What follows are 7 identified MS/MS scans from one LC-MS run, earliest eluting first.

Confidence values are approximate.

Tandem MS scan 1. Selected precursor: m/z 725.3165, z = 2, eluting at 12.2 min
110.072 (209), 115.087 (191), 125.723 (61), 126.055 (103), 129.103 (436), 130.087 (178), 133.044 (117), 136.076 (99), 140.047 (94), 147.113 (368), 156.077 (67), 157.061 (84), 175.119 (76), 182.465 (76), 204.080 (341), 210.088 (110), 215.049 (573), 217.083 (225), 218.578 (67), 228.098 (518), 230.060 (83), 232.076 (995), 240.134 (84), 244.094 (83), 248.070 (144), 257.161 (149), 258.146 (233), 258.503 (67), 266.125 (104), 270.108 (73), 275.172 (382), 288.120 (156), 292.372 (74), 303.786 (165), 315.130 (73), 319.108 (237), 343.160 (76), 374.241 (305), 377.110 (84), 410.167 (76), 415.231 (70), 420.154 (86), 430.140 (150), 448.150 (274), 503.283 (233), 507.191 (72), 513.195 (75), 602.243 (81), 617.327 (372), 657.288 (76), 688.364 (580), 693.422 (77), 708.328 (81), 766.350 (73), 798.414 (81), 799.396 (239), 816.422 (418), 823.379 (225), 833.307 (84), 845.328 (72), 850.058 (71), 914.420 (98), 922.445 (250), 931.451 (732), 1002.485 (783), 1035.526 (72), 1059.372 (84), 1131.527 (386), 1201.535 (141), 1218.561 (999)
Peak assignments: 129.103 y1-H2O+, 130.087 y1-NH3+, 133.044 Imm-C(cam), 147.113 y1+, 204.080 a2+, 217.083 int. SE, 230.060 int. C[Carbamidomethyl]S-H2O, 232.076 b2+, 244.094 int. DQ, 248.070 int. C[Carbamidomethyl]S, 257.161 y2-H2O+, 258.146 y2-NH3+, 270.108 int. SEA-H2O, 275.172 y2+, 288.120 int. SEA, 315.130 int. ADQ, 319.108 b3+, 343.160 int. NEV, 374.241 y3+, 377.110 int. C[Carbamidomethyl]SE, 420.154 a4+, 430.140 b4-H2O+, 448.150 b4+, 503.283 y4+, 617.327 y5+, 688.364 y6+, 798.414 y7-H2O+, 799.396 y7-NH3+, 816.422 y7+, 833.307 b8+, 914.420 y8-NH3+, 931.451 y8+, 1002.485 y9+, 1059.372 b10-NH3+, 1131.527 y10+, 1201.535 y11-NH3+, 1218.561 y11+
Possible sequences:
1. AC[Carbamidomethyl]SEADQANEVQK - 99%

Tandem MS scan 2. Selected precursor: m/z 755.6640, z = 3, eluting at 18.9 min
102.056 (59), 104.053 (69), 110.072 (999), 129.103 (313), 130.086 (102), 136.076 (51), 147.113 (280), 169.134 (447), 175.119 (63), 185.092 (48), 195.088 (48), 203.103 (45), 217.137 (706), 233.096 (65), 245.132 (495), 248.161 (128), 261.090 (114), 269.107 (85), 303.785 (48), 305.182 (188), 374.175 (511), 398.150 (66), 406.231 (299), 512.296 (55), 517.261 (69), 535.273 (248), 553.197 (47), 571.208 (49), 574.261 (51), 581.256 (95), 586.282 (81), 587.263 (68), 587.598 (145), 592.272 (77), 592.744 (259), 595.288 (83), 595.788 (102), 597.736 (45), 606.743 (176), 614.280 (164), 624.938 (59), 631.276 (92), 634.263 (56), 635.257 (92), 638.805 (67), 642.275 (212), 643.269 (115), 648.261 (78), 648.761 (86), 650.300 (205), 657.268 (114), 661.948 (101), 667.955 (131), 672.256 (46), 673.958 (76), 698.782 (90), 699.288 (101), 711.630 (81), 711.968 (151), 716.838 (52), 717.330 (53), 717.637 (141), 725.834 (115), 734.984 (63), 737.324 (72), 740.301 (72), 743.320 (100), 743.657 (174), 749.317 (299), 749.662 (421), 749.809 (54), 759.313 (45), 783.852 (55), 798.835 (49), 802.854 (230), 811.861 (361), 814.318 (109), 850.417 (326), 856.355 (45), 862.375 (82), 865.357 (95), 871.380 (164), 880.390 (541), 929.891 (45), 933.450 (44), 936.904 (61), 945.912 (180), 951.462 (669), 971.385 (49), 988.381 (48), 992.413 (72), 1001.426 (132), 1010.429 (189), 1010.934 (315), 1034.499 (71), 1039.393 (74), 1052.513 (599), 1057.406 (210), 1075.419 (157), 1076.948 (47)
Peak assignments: 102.056 Imm-E, 104.053 Imm-M, 110.072 Imm-H, 129.103 y1-H2O+, 130.086 y1-NH3+, 147.113 y1+, 185.092 int. TT-H2O, 195.088 int. HG, 203.103 int. TT, 217.137 a2+, 233.096 int. ME-CO, 245.132 b2+, 248.161 y2+, 261.090 int. ME, 269.107 int. MH, 305.182 y3+, 374.175 b3+, 398.150 int. EMH, 406.231 y4+, 517.261 y5-H2O+, 535.273 y5+, 586.282 y11-H2O++, 595.288 y11++, 595.788 y11++ isotope, 597.736 b11-H2O++, 606.743 b11++, 614.280 a5+, 638.805 y12++, 642.275 b5+, 648.261 b12-H2O++, 648.761 b12-H2O++ isotope, 650.300 y6+, 657.268 b12++, 673.958 y19+++, 698.782 b13-H2O++, 699.288 b13-H2O++ isotope, 716.838 y14-H2O++, 717.330 y14-NH3++, 717.637 y20+++, 725.834 y14++, 749.662 p-NH3+++, 802.854 y16-H2O++, 811.861 y16++, 814.318 b7+, 850.417 y8+, 856.355 b16-H2O++, 865.357 b16++, 871.380 y17-H2O++, 880.390 y17++, 929.891 b17++, 933.450 y9-H2O+, 936.904 y18-H2O++, 945.912 y18++, 951.462 y9+, 988.381 b9+, 1001.426 y19-H2O++, 1010.429 y19++, 1010.934 y19++ isotope, 1034.499 y10-H2O+, 1052.513 y10+, 1057.406 b10-H2O+, 1075.419 b10+
Possible sequences:
1. LMEMHGDSSSHTTTVDETGTK isolated at M+1 - 99%

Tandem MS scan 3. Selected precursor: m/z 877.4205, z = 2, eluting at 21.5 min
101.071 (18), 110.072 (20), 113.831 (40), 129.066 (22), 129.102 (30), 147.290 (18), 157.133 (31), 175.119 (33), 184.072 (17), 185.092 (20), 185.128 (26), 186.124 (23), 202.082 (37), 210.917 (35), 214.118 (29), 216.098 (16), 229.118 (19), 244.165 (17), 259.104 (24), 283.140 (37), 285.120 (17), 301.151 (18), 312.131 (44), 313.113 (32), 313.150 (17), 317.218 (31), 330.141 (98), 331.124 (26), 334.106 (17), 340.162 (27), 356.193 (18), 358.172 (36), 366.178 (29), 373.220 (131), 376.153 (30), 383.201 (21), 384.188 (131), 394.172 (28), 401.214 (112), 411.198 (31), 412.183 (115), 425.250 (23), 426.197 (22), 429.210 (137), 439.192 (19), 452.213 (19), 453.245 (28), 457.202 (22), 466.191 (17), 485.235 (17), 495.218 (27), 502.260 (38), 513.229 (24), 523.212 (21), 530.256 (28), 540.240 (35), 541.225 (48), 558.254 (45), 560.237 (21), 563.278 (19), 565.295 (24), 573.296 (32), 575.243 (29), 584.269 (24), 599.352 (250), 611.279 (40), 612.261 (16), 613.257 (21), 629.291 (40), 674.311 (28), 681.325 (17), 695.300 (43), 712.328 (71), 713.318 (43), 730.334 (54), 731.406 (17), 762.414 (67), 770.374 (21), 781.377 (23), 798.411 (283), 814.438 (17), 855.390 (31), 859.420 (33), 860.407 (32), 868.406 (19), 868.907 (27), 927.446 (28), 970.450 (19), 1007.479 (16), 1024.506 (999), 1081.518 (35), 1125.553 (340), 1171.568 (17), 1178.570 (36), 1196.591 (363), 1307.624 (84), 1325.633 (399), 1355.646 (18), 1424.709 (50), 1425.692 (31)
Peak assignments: 101.071 a2+, 129.066 b2+, 175.119 y1+, 184.072 int. SN-H2O, 186.124 int. NV-CO, 202.082 int. SN, 214.118 int. NV, 216.098 b3+, 229.118 int. VE, 259.104 int. GSN, 283.140 int. SNV-H2O, 301.151 int. SNV, 312.131 b4-H2O+, 313.113 b4-NH3+, 330.141 b4+, 356.193 y3-NH3+, 358.172 int. GSNV, 373.220 y3+, 401.214 a5+, 411.198 b5-H2O+, 412.183 b5-NH3+, 426.197 int. EPQA, 429.210 b5+, 452.213 int. PEPQ, 485.235 y4-NH3+, 502.260 y4+, 530.256 a6+, 540.240 b6-H2O+, 541.225 b6-NH3+, 558.254 b6+, 563.278 y10++, 573.296 y5+, 611.279 b7-H2O+, 612.261 b7-NH3+, 629.291 b7+, 712.328 b8-H2O+, 730.334 b8+, 781.377 y7-NH3+, 798.411 y7+, 868.907 p-NH3++, 927.446 y8+, 1007.479 y9-NH3+, 1024.506 y9+, 1125.553 y10+, 1178.570 y11-H2O+, 1196.591 y11+, 1307.624 y12-H2O+, 1325.633 y12+, 1424.709 y13+
Possible sequences:
1. AGSNVEATPEPQAEPTR - 99%

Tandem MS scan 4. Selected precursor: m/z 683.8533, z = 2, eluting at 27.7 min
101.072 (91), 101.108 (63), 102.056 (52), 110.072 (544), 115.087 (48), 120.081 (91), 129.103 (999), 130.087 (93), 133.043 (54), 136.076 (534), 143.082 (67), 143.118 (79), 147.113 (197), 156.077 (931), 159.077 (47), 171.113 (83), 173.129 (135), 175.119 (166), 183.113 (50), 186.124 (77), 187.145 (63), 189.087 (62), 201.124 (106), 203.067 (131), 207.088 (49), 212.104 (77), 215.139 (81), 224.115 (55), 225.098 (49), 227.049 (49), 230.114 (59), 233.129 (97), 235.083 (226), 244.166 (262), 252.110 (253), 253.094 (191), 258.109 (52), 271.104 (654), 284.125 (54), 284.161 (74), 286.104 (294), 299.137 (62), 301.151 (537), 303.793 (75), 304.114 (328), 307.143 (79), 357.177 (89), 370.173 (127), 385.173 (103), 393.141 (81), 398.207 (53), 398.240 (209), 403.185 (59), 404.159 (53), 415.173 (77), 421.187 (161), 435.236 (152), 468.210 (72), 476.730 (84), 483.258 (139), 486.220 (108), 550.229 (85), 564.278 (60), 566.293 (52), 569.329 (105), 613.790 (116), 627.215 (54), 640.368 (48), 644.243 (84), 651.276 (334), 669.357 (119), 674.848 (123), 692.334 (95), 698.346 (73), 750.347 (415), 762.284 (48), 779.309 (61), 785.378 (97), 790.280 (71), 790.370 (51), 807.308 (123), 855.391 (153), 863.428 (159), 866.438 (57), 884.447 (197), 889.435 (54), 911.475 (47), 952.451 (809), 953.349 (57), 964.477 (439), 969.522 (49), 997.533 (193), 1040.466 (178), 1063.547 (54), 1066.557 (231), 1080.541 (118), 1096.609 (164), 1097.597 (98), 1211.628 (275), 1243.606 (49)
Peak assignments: 101.108 a1+, 110.072 Imm-H, 156.077 y1+, 186.124 b2+, 253.094 y2-H2O+, 271.104 y2+, 284.125 b3-NH3+, 299.137 int. PNS, 301.151 b3+, 370.173 y3+, 398.207 b4+, 483.258 y4+, 669.357 y6+, 674.848 p-H2O++, 698.346 b7+, 785.378 b8+, 866.438 b9-H2O+, 884.447 b9+, 997.533 b10+, 1066.557 y10+, 1096.609 b11+, 1211.628 b12+
Possible sequences:
1. KGDPNSVSVLVDH - 99%

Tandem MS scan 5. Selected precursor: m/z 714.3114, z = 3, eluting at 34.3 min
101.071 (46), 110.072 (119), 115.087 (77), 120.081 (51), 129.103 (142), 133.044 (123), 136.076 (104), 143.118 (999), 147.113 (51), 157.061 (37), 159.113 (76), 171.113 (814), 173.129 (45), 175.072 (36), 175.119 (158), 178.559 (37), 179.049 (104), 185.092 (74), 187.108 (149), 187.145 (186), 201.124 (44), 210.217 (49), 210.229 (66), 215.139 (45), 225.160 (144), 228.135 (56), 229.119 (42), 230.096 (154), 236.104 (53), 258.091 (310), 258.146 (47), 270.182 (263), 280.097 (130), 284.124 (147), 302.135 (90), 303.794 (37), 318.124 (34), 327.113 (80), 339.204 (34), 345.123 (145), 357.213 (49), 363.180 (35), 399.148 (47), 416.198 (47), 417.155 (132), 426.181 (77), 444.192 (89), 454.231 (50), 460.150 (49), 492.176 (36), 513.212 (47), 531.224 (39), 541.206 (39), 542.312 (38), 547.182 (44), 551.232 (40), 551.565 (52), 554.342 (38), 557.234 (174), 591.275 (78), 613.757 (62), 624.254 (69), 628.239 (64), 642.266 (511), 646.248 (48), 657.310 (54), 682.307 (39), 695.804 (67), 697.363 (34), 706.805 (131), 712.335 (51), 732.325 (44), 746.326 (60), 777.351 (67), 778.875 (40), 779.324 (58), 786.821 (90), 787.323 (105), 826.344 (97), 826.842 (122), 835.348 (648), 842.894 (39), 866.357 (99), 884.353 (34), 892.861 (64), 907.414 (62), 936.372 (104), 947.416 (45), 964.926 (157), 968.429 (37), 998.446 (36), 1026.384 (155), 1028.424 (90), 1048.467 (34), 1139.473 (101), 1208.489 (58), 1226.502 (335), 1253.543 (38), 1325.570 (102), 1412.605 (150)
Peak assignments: 101.071 Imm-Q, 110.072 Imm-H, 133.044 Imm-C(cam), 143.118 a2+, 159.113 int. VS-CO, 171.113 b2+, 173.129 int. SL-CO, 179.049 y1+, 187.108 int. VS, 201.124 int. SL, 230.096 int. PC[Carbamidomethyl]-CO, 258.091 int. PC[Carbamidomethyl], 270.182 b3+, 280.097 y2+, 284.124 int. VSD-H2O, 302.135 int. VSD, 327.113 int. PC[Carbamidomethyl]S-H2O, 339.204 b4-H2O+, 345.123 int. PC[Carbamidomethyl]S, 357.213 b4+, 363.180 int. HPQ, 399.148 y3-H2O+, 417.155 y3+, 444.192 int. PC[Carbamidomethyl]SV, 454.231 b5-H2O+, 460.150 int. SDPC[Carbamidomethyl], 531.224 int. PC[Carbamidomethyl]SVS, 613.757 y10++, 624.254 y5-H2O+, 642.266 y5+, 706.805 y12++, 779.324 y6+, 786.821 y13++, 787.323 y13++ isotope, 826.344 y14-H2O++, 826.842 y14-NH3++, 835.348 y14++, 866.357 y7+, 884.353 y15-NH3++, 892.861 y15++, 936.372 y16++, 1026.384 y8+, 1139.473 y9+, 1208.489 y10-H2O+, 1226.502 y10+, 1325.570 y11+, 1412.605 y12+
Possible sequences:
1. GIVSDPC[Carbamidomethyl]SVSLC[Carbamidomethyl]SHPQHTC[Carbamidomethyl] - 99%

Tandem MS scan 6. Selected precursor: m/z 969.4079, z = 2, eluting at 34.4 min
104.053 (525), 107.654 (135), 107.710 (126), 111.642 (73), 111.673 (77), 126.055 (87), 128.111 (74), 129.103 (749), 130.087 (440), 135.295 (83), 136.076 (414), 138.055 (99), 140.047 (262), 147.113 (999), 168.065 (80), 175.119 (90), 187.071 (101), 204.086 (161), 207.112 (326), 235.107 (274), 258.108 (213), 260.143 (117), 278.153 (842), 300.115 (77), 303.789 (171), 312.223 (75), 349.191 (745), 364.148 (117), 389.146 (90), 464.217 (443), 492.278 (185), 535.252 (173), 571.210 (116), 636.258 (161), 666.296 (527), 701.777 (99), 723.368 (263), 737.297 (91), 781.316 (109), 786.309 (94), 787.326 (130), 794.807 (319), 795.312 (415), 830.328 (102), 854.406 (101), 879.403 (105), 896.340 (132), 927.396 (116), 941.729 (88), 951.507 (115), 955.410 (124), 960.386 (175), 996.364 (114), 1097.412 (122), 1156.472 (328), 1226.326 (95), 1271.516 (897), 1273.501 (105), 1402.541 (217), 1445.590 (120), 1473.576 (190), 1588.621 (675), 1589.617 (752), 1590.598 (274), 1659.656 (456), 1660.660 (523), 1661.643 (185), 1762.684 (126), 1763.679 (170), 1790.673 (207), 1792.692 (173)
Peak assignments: 104.053 Imm-M, 129.103 y1-H2O+, 130.087 y1-NH3+, 136.076 Imm-Y, 147.113 y1+, 187.071 int. AD, 207.112 a2+, 235.107 b2+, 258.108 int. EQ, 260.143 y2-H2O+, 278.153 y2+, 349.191 y3+, 364.148 b3+, 389.146 int. MADA, 464.217 y4+, 535.252 y5+, 636.258 b10++, 666.296 y6+, 701.777 b11++, 737.297 b12++, 781.316 y7+, 786.309 b13-NH3++, 787.326 y13++, 794.807 b13++, 795.312 b13++ isotope, 830.328 b14++, 896.340 y8+, 960.386 p-NH3++, 1156.472 b9+, 1271.516 b10+, 1402.541 b11+, 1445.590 y12+, 1473.576 b12+, 1588.621 b13+, 1589.617 b13+ isotope, 1659.656 b14+, 1660.660 b14+ isotope, 1762.684 a15+, 1763.679 a15+ isotope, 1790.673 b15+
Possible sequences:
1. YAEQTERYDDMADAMK isolated at M+1 - 99%

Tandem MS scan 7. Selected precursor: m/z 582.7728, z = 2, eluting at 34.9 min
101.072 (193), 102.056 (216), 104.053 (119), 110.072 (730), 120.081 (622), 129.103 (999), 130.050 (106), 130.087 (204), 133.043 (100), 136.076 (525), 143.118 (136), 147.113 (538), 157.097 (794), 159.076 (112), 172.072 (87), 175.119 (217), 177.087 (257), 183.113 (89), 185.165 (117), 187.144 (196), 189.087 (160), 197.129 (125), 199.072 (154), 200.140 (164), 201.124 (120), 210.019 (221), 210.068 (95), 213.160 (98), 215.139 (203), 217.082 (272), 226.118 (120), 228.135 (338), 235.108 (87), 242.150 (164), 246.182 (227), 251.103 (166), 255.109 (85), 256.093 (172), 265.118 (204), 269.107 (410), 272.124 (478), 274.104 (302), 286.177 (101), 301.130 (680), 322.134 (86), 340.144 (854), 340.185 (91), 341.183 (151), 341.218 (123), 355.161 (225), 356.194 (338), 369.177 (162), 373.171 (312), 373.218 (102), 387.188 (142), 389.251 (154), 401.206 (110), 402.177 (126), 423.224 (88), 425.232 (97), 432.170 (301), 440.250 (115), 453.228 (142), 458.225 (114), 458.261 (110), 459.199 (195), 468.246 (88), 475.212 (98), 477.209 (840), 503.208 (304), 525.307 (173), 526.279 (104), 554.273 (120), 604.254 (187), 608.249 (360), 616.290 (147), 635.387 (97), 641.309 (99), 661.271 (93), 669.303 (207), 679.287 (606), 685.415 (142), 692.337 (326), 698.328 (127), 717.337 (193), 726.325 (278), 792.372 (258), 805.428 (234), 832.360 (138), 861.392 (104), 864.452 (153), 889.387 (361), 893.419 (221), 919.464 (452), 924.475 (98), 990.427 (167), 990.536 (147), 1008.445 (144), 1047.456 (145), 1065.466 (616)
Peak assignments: 104.053 Imm-M, 110.072 Imm-H, 129.103 a2+, 136.076 Imm-Y, 157.097 b2+, 159.076 y2-H2O+, 177.087 y2+, 256.093 int. GDT-H2O, 272.124 b3+, 274.104 int. GDT, 286.177 int. TLA, 340.144 int. AMH, 355.161 b4-H2O+, 373.171 b4+, 387.188 int. GDTL, 401.206 int. DTLA, 402.177 int. HYT, 432.170 int. MHY, 453.228 int. LAMH, 459.199 y4-H2O+, 468.246 b5-H2O+, 477.209 y4+, 503.208 int. AMHY, 608.249 y5+, 661.271 y6-H2O+, 679.287 y6+, 792.372 y7+, 893.419 y8+, 990.427 y9-H2O+, 1008.445 y9+, 1047.456 y10-H2O+, 1065.466 y10+
Possible sequences:
1. VGDTLAMHYTG - 99%

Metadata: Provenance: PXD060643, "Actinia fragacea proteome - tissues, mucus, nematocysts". Sampled organism(s): Actinia fragacea. Recorded for this sample: extract: SDT buffer protein extract, trypsin digest. Digestion of the proteins employed trypsin. Setup: Q Exactive HF, HCD.